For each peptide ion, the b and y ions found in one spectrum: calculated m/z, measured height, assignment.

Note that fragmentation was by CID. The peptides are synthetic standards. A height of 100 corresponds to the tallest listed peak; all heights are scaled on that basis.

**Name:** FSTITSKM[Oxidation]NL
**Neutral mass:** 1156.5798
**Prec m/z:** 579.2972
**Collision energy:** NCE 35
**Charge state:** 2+
(1026.492;5) <b9>
(1010.519;2) <y9>
(923.487;19) <y8>
(912.450;19) <b8>
(822.439;17) <y7>
(765.414;6) <b7>
(709.355;100) <y6>
(637.319;3) <b6>
(608.307;38) <y5>
(550.287;8) <b5>
(521.275;17) <y4>
(513.750;53) <b9++>
(505.763;16) <y9++>
(462.247;11) <y8++>
(456.728;3) <b8++>
(449.239;17) <b4>
(393.180;8) <y3>
(336.155;6) <b3>
(246.145;8) <y2>
(235.108;9) <b2>

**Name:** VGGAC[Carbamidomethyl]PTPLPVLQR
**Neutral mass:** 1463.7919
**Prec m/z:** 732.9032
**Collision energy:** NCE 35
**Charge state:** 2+
(1290.688;4) <b13>
(1180.651;4) <y10>
(1162.629;3) <b12>
(1049.545;6) <b11>
(1020.620;100) <y9>
(950.476;1) <b10>
(923.567;5) <y8>
(853.424;17) <b9>
(822.520;30) <y7>
(725.467;2) <y6>
(683.369;4) <y13++>
(654.858;2) <y12++>
(643.287;8) <b7>
(626.348;2) <y11++>
(612.383;27) <y5>
(590.829;25) <y10++>
(542.239;1) <b6>
(510.814;2) <y9++>
(445.186;12) <b5>
(416.262;6) <y3>
(303.178;2) <y2>
(285.156;2) <b4>

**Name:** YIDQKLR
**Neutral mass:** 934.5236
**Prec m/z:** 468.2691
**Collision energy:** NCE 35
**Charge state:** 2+
(772.468;4) <y6>
(761.419;4) <b6>
(659.383;100) <y5>
(648.335;2) <b5>
(544.357;24) <y4>
(520.240;2) <b4>
(416.298;9) <y3>
(392.182;11) <b3>
(386.737;16) <y6++>
(330.195;14) <y5++>
(288.203;8) <y2>
(277.155;13) <b2>
(272.682;3) <y4++>
(175.119;5) <y1>

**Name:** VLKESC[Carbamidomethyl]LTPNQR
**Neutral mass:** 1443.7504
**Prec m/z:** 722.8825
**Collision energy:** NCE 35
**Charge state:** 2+
(1270.646;3) <b11>
(1232.605;7) <y10>
(1142.587;1) <b10>
(1104.510;45) <y9>
(975.468;55) <y8>
(931.492;45) <b8>
(888.436;21) <y7>
(830.444;18) <b7>
(728.405;6) <y6>
(717.360;1) <b6>
(673.348;18) <y11++>
(635.827;1) <b11++>
(616.806;97) <y10++>
(615.321;48) <y5>
(571.797;2) <b10++>
(557.329;6) <b5>
(514.273;100) <y4>
(470.297;22) <b4>
(417.220;2) <y3>
(359.184;2) <b6++>
(341.255;5) <b3>
(303.178;2) <y2>
(213.160;1) <b2>

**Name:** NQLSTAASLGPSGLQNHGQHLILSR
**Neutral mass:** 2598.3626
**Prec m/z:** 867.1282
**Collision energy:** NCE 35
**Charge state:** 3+
(1179.138;41) <y23++>
(1169.617;2) <b23++>
(1127.569;2) <b12>
(1122.596;50) <y22++>
(1113.075;7) <b22++>
(1079.080;21) <y21++>
(1040.537;1) <b11>
(1028.556;22) <y20++>
(993.037;44) <y19++>
(957.519;35) <y18++>
(943.484;6) <b10>
(923.542;2) <y8>
(914.003;22) <y17++>
(886.463;5) <b9>
(857.461;100) <y16++>
(838.921;4) <b17++>
(828.950;46) <y15++>
(780.424;8) <y14++>
(773.379;3) <b8>
(738.462;3) <y6>
(736.908;2) <y13++>
(708.397;2) <y12++>
(686.347;2) <b7>
(651.855;3) <y11++>
(615.310;3) <b6>
(601.403;1) <y5>
(443.225;2) <b4>
(375.235;2) <y3>
(356.193;8) <b3>
(243.109;1) <b2>

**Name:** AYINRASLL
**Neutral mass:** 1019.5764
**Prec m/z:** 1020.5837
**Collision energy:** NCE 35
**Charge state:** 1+
(949.547;6) <y8>
(889.489;100) <b8>
(786.483;11) <y7>
(776.405;29) <b7>
(689.373;17) <b6>
(673.399;17) <y6>
(618.336;77) <b5>
(559.356;20) <y5>
(462.235;9) <b4>
(348.192;6) <b3>